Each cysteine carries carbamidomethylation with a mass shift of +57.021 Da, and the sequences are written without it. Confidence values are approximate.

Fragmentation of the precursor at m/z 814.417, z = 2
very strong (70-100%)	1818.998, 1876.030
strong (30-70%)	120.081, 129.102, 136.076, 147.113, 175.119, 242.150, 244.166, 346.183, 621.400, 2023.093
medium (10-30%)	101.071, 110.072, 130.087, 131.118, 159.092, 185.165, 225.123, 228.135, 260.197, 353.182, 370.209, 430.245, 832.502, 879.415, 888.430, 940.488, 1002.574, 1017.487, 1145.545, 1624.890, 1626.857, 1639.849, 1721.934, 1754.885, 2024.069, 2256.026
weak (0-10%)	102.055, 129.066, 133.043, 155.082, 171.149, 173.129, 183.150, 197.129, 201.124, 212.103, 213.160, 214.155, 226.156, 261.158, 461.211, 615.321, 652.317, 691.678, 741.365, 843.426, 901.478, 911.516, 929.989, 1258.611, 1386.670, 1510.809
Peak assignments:
* 147.113 = y(1)
* 244.166 = y(2)
* 430.245 = y(3)
* 615.321 = y(5)
* 888.430 = y(7)
* 1017.487 = y(8)
* 1145.545 = y(9)
* 1258.611 = y(10)
* 1386.670 = y(11)
* 242.150 = b(2)
* 370.209 = b(3)
* 129.102 = y(1)-H2O
* 130.087 = y(1)-NH3
* 226.156 = y(2)-H2O
* 225.123 = b(2)-NH3
* 353.182 = b(3)-NH3
* 214.155 = a(2)
* 101.071 = imm. Q
* 102.055 = imm. E
* 133.043 = imm. C(cam)
* 159.092 = imm. W
First choice: LQQLQECLNAWPK
Confidence in the match: confident
Mods: only the fixed ones
Monoisotopic mass: 1626.8188 Da
Cleavages seen: 9 of 12
Measured neutral mass: 1626.819 Da
Residues the ladder does not order: L1-Q2, C7-L8, N9-A10

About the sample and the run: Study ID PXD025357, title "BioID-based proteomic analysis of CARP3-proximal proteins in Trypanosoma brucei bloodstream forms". Species of origin: Trypanosoma brucei. The sample: material: cells; time: bloodstream form. The proteins had been digested by trypsin. Run on Q Exactive. The software merged each recognised isotope cluster into one peak at charge 1.